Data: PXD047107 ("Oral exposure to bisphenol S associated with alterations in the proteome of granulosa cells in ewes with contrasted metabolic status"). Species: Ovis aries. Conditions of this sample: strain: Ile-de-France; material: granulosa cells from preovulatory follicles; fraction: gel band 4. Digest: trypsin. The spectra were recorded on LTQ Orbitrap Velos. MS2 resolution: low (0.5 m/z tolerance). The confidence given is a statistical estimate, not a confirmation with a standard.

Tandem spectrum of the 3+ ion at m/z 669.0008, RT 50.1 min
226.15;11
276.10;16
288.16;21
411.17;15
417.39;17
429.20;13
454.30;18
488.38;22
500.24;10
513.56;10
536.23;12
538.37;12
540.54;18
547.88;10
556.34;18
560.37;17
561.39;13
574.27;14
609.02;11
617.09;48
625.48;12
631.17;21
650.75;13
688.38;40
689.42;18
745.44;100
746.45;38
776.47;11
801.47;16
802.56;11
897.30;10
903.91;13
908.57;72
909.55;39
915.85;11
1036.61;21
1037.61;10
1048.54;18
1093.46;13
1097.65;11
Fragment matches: 417.39 y3 +LER, 488.38 y4 +A, 688.38 y6 +AE, 745.44 y7 +G, 908.57 y8 +Y, 1036.61 y10 +GA, 903.91 y18(2+), 1097.65 b12, 801.47 y17-18(2+), 540.54 b12-18(2+), 631.17 b13(2+) or y13-18(2+), 689.42 y6 isotope, 746.45 y7 isotope, 909.55 y8 isotope, 1037.61 y10 isotope
Interpretation: (cam)-AAWGKVGGNAGAYGAEALER
ID confidence: uncertain
Other contenders: AAWGK(cam)VGGNAGAYGAEALER [outside chance]
Same sequence; the site is what is uncertain.